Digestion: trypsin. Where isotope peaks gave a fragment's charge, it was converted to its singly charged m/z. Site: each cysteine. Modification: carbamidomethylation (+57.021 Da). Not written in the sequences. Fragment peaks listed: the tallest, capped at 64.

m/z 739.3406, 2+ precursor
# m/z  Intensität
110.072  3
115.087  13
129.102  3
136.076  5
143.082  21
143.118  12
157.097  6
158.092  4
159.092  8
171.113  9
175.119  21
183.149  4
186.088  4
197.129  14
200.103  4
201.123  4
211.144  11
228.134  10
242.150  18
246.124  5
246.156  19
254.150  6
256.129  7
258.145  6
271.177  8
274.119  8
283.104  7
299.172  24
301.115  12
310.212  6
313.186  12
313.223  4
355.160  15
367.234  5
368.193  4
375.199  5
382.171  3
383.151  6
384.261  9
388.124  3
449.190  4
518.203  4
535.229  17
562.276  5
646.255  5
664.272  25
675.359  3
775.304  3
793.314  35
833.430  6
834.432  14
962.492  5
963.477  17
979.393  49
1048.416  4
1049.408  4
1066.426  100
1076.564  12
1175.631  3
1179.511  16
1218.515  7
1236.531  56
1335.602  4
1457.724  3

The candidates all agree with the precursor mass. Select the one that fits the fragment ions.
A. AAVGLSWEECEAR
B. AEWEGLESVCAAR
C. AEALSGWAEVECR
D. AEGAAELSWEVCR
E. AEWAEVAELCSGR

Answer: A
Tally of matched b and y ions: 14 for A, 2 for B, 2 for C, 1 for D and 1 for E.

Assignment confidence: 99%
Annotation: 115.087 [a2]; 129.102 [int(VG-CO)]; 143.082 [b2]; 143.118 [int(AV-CO)]; 157.097 [int(VG)]; 158.092 [y1-NH3]; 159.092 [immonium W]; 171.113 [int(AV)]; 175.119 [y1]; 201.123 [int(LS)]; 228.134 [int(AVG)]; 242.150 [b3]; 246.124 [int(SW-CO)]; 246.156 [y2]; 258.145 [int(GLS)]; 271.177 [a4]; 274.119 [int(SW)]; 299.172 [b4]; 375.199 [y3]; 518.203 [y4-NH3]; 535.229 [y4]; 664.272 [y5]; 775.304 [y6-H2O]; 793.314 [y6]; 979.393 [y7]; 1048.416 [y8-H2O]; 1049.408 [y8-NH3]; 1066.426 [y8]; 1179.511 [y9]; 1218.515 [y10-H2O]; 1236.531 [y10]; 1335.602 [y11]